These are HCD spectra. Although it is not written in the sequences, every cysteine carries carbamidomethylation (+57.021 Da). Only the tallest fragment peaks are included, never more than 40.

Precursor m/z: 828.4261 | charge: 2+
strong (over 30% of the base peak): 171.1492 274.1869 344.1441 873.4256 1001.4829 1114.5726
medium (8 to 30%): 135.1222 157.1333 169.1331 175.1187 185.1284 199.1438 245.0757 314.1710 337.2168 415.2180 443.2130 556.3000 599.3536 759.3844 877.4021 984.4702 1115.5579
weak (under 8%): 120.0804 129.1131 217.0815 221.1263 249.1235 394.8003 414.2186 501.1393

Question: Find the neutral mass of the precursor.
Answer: 1654.838 Da, calculated as (m/z − 1.00728) × 2.

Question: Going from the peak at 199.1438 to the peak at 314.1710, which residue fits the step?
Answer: Taking the difference yields 115.0272, in agreement with aspartate (D), residue mass 115.0269.

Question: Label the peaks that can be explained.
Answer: 175.1187 y1 +R; 274.1869 y2 +V; 599.3536 y5 +PID; 759.3844 y6 +C; 873.4256 y7 +N; 1001.4829 y8 +Q; 1114.5726 y9 +I; 199.1438 b2 +VV; 314.1710 b3 +D; 443.2130 b4 +E; 171.1492 a2; 415.2180 a4; 217.0815 internal DE-CO; 245.0757 internal DE; 344.1441 internal VDE; 129.1131 immonium R

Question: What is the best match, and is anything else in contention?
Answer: {"VVDEVIQNCPIDVR": "99%"}